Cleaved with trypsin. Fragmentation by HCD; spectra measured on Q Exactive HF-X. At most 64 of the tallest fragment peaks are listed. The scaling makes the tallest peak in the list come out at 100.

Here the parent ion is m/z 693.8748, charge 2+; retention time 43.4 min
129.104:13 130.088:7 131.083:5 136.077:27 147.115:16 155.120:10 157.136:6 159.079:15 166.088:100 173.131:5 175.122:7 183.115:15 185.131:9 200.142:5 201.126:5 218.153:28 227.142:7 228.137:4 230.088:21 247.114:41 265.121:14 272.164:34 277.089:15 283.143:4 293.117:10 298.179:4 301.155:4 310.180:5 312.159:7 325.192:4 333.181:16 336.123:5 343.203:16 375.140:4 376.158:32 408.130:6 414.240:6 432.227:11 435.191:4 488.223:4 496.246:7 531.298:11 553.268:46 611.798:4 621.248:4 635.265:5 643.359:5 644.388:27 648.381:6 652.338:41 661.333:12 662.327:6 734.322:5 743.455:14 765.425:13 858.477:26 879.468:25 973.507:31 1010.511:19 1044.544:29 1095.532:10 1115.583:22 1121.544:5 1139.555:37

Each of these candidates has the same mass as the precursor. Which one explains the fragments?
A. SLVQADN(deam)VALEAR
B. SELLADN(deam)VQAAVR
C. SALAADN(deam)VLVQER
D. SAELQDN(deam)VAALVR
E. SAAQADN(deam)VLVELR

It's C: SALAADN(deam)VLVQER.

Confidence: very high, 99%
Assigned peaks: 175.122 is y1, 432.227 is y3, 531.298 is y4, 644.388 is y5, 743.455 is y6, 858.477 is y7, 973.507 is y8, 1044.544 is y9, 1115.583 is y10, 159.079 is b2, 272.164 is b3, 343.203 is b4, 414.240 is b5, 325.192 is b4-18, 131.083 is a2